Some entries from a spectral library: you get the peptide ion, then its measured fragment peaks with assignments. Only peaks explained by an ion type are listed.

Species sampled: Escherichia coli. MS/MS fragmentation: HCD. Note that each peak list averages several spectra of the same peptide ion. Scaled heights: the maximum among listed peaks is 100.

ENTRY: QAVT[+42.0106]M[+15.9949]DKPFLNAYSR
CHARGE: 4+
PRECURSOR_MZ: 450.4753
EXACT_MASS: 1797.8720
101.072(7) <a1>
120.081(22) <Imm-F>
136.076(59) <Imm-Y>
158.093(12) <y1-NH3>
175.119(29) <y1>
182.093(6) <b2-H2O>
183.077(7) <b2-NH3>
213.111(6) <y3^2>
233.166(8) <internal-FL-CO>
245.126(24) <y2-NH3>
261.160(7) <internal-FL>
262.152(100) <y2>
425.215(78) <y3>
496.252(64) <y4>
593.269(12) <y5-NH3>
610.295(44) <y5>
723.378(6) <y6>
967.498(11) <y8>
Match confidence: very high

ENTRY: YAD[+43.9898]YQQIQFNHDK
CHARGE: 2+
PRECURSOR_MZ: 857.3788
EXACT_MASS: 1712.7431
101.071(8) <Imm-Q>
110.071(10) <Imm-H>
129.102(16) <y1-H2O>
130.086(9) <y1-NH3>
136.076(100) <Imm-Y>
147.112(16) <y1>
207.111(12) <a2>
235.107(14) <b2>
253.088(15) <internal-HD>
257.124(16) <internal-QQ>
262.140(16) <y2>
292.128(15) <internal-YQ>
399.193(23) <y3>
420.186(11) <internal-YQQ>
496.213(8) <y4-NH3>
513.244(20) <y4>
643.290(12) <y5-NH3>
660.308(28) <y5>
660.821(11) <y10^2>
770.354(9) <y6-H2O>
771.342(28) <y6-NH3>
788.368(31) <y6>
884.420(9) <y7-NH3>
901.452(36) <y7>
1012.484(23) <y8-NH3>
1029.506(23) <y8>
1140.554(19) <y9-NH3>
1157.569(14) <y9>
1320.628(9) <y10>
Match confidence: very high

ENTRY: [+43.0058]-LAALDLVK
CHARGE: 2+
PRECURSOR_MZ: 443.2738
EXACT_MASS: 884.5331
115.087(2) <internal-AA-CO>
129.102(100) <a1>
130.087(8) <y1-NH3>
143.082(4) <internal-AA>
147.113(16) <y1>
157.097(54) <b1>
157.133(33) <internal-AL-CO>
185.129(24) <internal-AL>
185.165(3) <internal-LV-CO>
201.124(3) <internal-LD-CO>
213.160(2) <internal-LV>
228.134(25) <b2>
228.171(2) <y2-H2O>
229.118(8) <internal-LD>
246.181(18) <y2>
256.166(6) <internal-AAL>
299.172(5) <b3>
300.155(23) <internal-ALD>
328.187(4) <internal-DLV>
342.202(10) <internal-LDL>
359.265(14) <y3>
371.193(21) <internal-AALD>
413.238(15) <internal-ALDL>
441.272(2) <internal-LDLV>
456.282(9) <y4-H2O>
457.278(1) <y4-H2O iso1>
474.292(19) <y4>
587.377(23) <y5>
658.414(61) <y6>
729.451(65) <y7>
739.437(2) <b7>
Match confidence: very high